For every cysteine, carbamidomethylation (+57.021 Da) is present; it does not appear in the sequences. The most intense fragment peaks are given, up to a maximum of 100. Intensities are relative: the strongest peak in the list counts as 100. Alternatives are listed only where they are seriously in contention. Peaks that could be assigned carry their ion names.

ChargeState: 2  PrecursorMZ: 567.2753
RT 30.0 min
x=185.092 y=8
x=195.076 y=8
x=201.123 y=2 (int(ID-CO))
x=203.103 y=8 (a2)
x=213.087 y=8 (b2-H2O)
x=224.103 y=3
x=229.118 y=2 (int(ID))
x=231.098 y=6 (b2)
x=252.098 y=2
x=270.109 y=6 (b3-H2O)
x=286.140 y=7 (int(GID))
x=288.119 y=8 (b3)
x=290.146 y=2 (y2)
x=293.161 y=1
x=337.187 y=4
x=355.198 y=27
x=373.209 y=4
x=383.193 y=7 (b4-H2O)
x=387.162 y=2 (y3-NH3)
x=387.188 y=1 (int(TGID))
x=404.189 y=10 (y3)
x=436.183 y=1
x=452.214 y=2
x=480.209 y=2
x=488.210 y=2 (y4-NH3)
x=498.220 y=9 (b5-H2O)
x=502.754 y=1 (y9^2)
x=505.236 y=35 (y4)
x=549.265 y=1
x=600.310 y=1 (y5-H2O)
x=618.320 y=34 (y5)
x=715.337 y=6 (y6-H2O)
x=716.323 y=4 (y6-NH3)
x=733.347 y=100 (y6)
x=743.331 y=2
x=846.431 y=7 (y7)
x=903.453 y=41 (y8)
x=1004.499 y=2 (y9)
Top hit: ETGIDLTNDR
Posterior probability: 0.99
Could also be: nothing close
Modified residues: none
Elemental formula: C45H76N14O20
Share of listed intensity explained: 83%
Bonds covered: 8 of 9
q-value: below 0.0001
Protein's organism: Chaetomium thermophilum
Observed mass: 1132.536 Da
Residues the ladder does not order: D9-R10

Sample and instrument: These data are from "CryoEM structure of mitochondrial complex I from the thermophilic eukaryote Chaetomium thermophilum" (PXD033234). Derived from Thermochaetoides thermophila. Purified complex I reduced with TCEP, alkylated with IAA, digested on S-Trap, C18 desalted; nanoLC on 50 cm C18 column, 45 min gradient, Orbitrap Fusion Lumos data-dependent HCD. Experimental condition: material: purified mitochondrial complex I. The protein sample was treated with trypsin for digestion. Precursors were fragmented using HCD; instrument: Orbitrap Fusion Lumos.